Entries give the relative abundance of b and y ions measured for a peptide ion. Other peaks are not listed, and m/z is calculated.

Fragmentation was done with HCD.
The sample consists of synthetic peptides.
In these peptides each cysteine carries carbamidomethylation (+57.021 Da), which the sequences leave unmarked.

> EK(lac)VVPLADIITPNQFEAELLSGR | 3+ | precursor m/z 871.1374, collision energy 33
[175.12] 0.089 <y1>;
[232.14] 0.052 <y2>;
[313.18] 0.050 <b5 2+>;
[319.17] 0.165 <y3>;
[330.17] 0.223 <b2>;
[369.72] 0.039 <b6 2+>;
[405.24] 0.064 <b7 2+>;
[429.23] 0.259 <b3>;
[432.26] 0.108 <y4>;
[462.76] 0.058 <b8 2+>;
[519.30] 0.017 <b9 2+>;
[528.30] 0.337 <b4>;
[545.34] 0.126 <y5>;
[625.36] 0.053 <b5>;
[626.36] 0.021 <b11 2+>;
[674.38] 0.088 <y6>;
[680.85] 0.143 <y12 2+>;
[731.37] 0.066 <y13 2+>;
[738.44] 0.090 <b6>;
[745.42] 0.232 <y7>;
[809.48] 0.056 <b7>;
[874.46] 0.235 <y8>;
[924.50] 0.345 <b8>;
[1021.53] 0.330 <y9>;
[1034.04] 0.018 <b18 2+>;
[1037.59] 0.112 <b9>;
[1149.59] 0.115 <y10>;
[1263.63] 0.125 <y11>;
[1360.69] 1.000 <y12>;
[1461.73] 0.290 <y13>;
[1574.82] 0.077 <y14>

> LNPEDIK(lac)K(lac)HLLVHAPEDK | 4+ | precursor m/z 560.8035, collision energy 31
[147.11] 0.100 <y1>;
[196.09] 0.002 <y3 2+>;
[228.13] 0.172 <b2>;
[244.62] 0.002 <y4 2+>;
[262.14] 0.114 <y2>;
[280.14] 0.003 <y5 2+>;
[325.19] 0.005 <b3>;
[348.67] 0.016 <y6 2+>;
[391.18] 0.018 <y3>;
[453.59] 0.002 <y11 3+>;
[454.75] 0.012 <y8 2+>;
[488.24] 0.129 <y4>;
[511.29] 0.033 <y9 2+>;
[520.29] 0.002 <y12 3+>;
[541.79] 0.004 <b8 2+>;
[557.99] 0.012 <y13 3+>;
[559.27] 0.071 <y5>;
[561.31] 1.000 <b13 3+>;
[579.82] 0.023 <y10 2+>;
[596.33] 0.039 <y14 3+>;
[639.34] 0.007 <y15 3+>;
[660.36] 0.001 <b16 3+>;
[671.69] 0.187 <y16 3+>;
[679.88] 0.019 <y11 2+>;
[682.34] 0.002 <b6>;
[696.33] 0.026 <y6>;
[709.71] 0.003 <y17 3+>;
[772.94] 0.005 <b12 2+>;
[779.93] 0.020 <y12 2+>;
[795.40] 0.018 <y7>;
[836.48] 0.035 <y13 2+>;
[893.99] 0.028 <y14 2+>;
[908.48] 0.125 <y8>;
[958.51] 0.039 <y15 2+>;
[1021.57] 0.021 <y9>;
[1158.63] 0.012 <y10>

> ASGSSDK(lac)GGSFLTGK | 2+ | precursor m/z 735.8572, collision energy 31
[147.11] 0.475 <y1>;
[159.08] 0.447 <b2>;
[204.13] 0.305 <y2>;
[216.10] 0.049 <b3>;
[303.13] 0.171 <b4>;
[305.18] 0.895 <y3>;
[355.20] 0.113 <y7 2+>;
[410.18] 0.014 <b9 2+>;
[418.27] 0.162 <y4>;
[483.77] 0.205 <y9 2+>;
[541.28] 0.091 <y10 2+>;
[565.33] 0.093 <y5>;
[584.80] 0.208 <y11 2+>;
[628.31] 0.251 <y12 2+>;
[652.37] 0.045 <y6>;
[700.34] 0.304 <y14 2+>;
[709.39] 0.236 <y7>;
[766.41] 1.000 <y8>;
[819.35] 0.013 <b9>;
[966.53] 0.299 <y9>;
[1081.55] 0.138 <y10>;
[1168.58] 0.359 <y11>;
[1255.62] 0.066 <y12>;
[1312.64] 0.032 <y13>

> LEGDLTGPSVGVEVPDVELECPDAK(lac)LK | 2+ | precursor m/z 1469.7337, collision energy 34
[147.11] 0.545 <y1>;
[243.13] 0.523 <b2>;
[531.35] 0.739 <y4>;
[743.43] 1.000 <y6>

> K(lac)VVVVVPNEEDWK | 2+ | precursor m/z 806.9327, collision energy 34
[147.11] 0.029 <y1>;
[300.19] 0.621 <b2>;
[333.19] 0.121 <y2>;
[399.26] 0.610 <b3>;
[448.22] 0.072 <y3>;
[459.20] 0.008 <y7 2+>;
[498.33] 0.226 <b4>;
[577.26] 0.072 <y4>;
[597.40] 0.075 <b5>;
[696.47] 0.011 <b6>;
[706.30] 0.058 <y5>;
[820.35] 0.045 <y6>;
[917.40] 1.000 <y7>;
[1016.47] 0.295 <y8>;
[1115.54] 0.213 <y9>;
[1214.61] 0.189 <y10>;
[1313.67] 0.187 <y11>;
[1412.74] 0.012 <y12>

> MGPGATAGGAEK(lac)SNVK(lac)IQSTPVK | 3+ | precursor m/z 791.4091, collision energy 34
[147.11] 0.294 <y1>;
[246.18] 0.116 <y2>;
[343.14] 0.076 <b4>;
[343.23] 0.929 <y3>;
[414.18] 0.178 <b5>;
[444.28] 0.237 <y4>;
[531.31] 0.327 <y5>;
[550.76] 0.084 <b12 2+>;
[586.27] 0.126 <b7>;
[659.37] 0.492 <y6>;
[700.31] 0.098 <b9>;
[771.35] 0.131 <b10>;
[772.46] 0.864 <y7>;
[900.39] 0.219 <b11>;
[972.57] 1.000 <y8>;
[1071.64] 0.309 <y9>;
[1100.50] 0.093 <b12>;
[1185.68] 0.164 <y10>;
[1187.54] 0.086 <b13>;
[1272.72] 0.275 <y11>;
[1400.65] 0.203 <b15>

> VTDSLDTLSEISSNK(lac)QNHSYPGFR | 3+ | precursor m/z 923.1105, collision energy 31
[175.12] 0.416 <y1>;
[201.12] 0.555 <b2>;
[316.15] 0.445 <b3>;
[322.19] 0.021 <y2>;
[379.21] 0.235 <y3>;
[403.18] 0.429 <b4>;
[432.21] 0.024 <y7 2+>;
[476.26] 1.000 <y4>;
[489.23] 0.047 <y8 2+>;
[516.27] 0.063 <b5>;
[553.26] 0.055 <y9 2+>;
[631.29] 0.125 <b6>;
[639.32] 0.626 <y5>;
[653.32] 0.098 <y10 2+>;
[710.34] 0.143 <y11 2+>;
[726.36] 0.340 <y6>;
[732.34] 0.176 <b7>;
[753.86] 0.068 <y12 2+>;
[797.37] 0.439 <y13 2+>;
[853.92] 0.301 <y14 2+>;
[863.42] 0.232 <y7>;
[918.44] 0.100 <y15 2+>;
[932.46] 0.106 <b9>;
[952.96] 0.101 <b17 2+>;
[961.95] 0.378 <y16 2+>;
[977.46] 0.065 <y8>;
[1018.50] 0.340 <y17 2+>;
[1061.50] 0.057 <b10>;
[1069.02] 0.320 <y18 2+>;
[1105.52] 0.153 <y9>;
[1126.53] 0.369 <y19 2+>;
[1146.53] 0.042 <b20 2+>;
[1174.58] 0.005 <b11>;
[1183.07] 0.082 <y20 2+>;
[1226.59] 0.121 <y21 2+>;
[1284.10] 0.104 <y22 2+>;
[1305.63] 0.033 <y10>;
[1334.63] 0.022 <y23 2+>;
[1419.68] 0.073 <y11>;
[1462.69] 0.008 <b14>;
[1506.71] 0.016 <y12>;
[1593.74] 0.151 <y13>;
[1706.82] 0.015 <y14>;
[1835.87] 0.016 <y15>

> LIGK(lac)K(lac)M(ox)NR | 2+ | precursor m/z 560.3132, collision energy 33
[175.12] 0.162 <y1>;
[227.18] 0.191 <b2>;
[284.20] 0.059 <b3>;
[436.20] 0.135 <y3>;
[447.23] 0.164 <y6 2+>;
[503.77] 0.103 <y7 2+>;
[636.31] 0.288 <y4>;
[836.43] 0.085 <y5>;
[893.45] 1.000 <y6>

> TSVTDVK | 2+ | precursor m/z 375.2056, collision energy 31
[147.11] 0.726 <y1>;
[189.09] 0.578 <b2>;
[246.18] 1.000 <y2>;
[281.17] 0.033 <y5 2+>;
[288.16] 0.070 <b3>;
[361.21] 0.248 <y3>;
[389.20] 0.016 <b4>;
[462.26] 0.455 <y4>;
[504.23] 0.031 <b5>;
[561.32] 0.755 <y5>;
[648.36] 0.525 <y6>

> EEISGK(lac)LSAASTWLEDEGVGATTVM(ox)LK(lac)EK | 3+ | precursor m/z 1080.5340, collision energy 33
[147.11] 0.341 <y1>;
[259.09] 0.237 <b2>;
[276.16] 0.154 <y2>;
[459.21] 0.104 <b4>;
[476.27] 0.252 <y3>;
[589.36] 0.166 <y4>;
[716.35] 0.228 <b6>;
[736.39] 0.423 <y5>;
[829.43] 0.121 <b7>;
[835.46] 0.279 <y6>;
[904.45] 0.994 <y16 2+>;
[916.46] 0.089 <b8>;
[936.51] 0.187 <y7>;
[1037.55] 0.628 <y8>;
[1058.54] 0.186 <b10>;
[1108.59] 0.210 <y9>;
[1145.57] 0.498 <b11>;
[1162.57] 0.184 <y21 2+>;
[1165.61] 1.000 <y10>;
[1264.68] 0.109 <y11>;
[1321.70] 0.290 <y12>;
[1450.75] 0.168 <y13>;
[1565.77] 0.092 <y14>

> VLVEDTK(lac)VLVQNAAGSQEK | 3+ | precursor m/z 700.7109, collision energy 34
[147.11] 0.147 <y1>;
[213.16] 0.881 <b2>;
[276.16] 0.122 <y2>;
[312.23] 0.123 <b3>;
[404.21] 0.103 <y3>;
[429.23] 0.139 <b7 2+>;
[441.27] 0.087 <b4>;
[478.77] 0.073 <b8 2+>;
[491.25] 0.229 <y4>;
[516.26] 0.166 <y10 2+>;
[535.31] 0.026 <b9 2+>;
[548.27] 0.746 <y5>;
[556.30] 0.115 <b5>;
[619.30] 1.000 <y6>;
[657.35] 0.101 <b6>;
[690.34] 0.574 <y7>;
[804.38] 0.902 <y8>;
[857.46] 0.731 <b7>;
[932.44] 0.529 <y9>;
[956.53] 0.504 <b8>;
[1031.51] 0.404 <y10>;
[1069.61] 0.176 <b9>;
[1144.60] 0.286 <y11>;
[1168.68] 0.023 <b10>;
[1243.66] 0.080 <y12>

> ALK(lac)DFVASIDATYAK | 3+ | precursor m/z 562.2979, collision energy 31
[147.11] 0.203 <y1>;
[185.13] 0.100 <b2>;
[218.15] 0.331 <y2>;
[324.17] 0.079 <b5 2+>;
[373.71] 0.041 <b6 2+>;
[381.21] 0.305 <y3>;
[385.24] 0.122 <b3>;
[391.21] 0.007 <y7 2+>;
[409.23] 0.114 <b7 2+>;
[452.74] 0.021 <b8 2+>;
[482.26] 0.247 <y4>;
[500.27] 0.304 <b4>;
[553.30] 0.474 <y5>;
[602.32] 0.066 <b11 2+>;
[647.34] 0.604 <b5>;
[668.33] 1.000 <y6>;
[746.41] 0.331 <b6>;
[750.88] 0.031 <y13 2+>;
[781.41] 0.290 <y7>;
[817.45] 0.077 <b7>;
[868.44] 0.348 <y8>;
[904.48] 0.048 <b8>;
[939.48] 0.239 <y9>;
[1038.55] 0.036 <y10>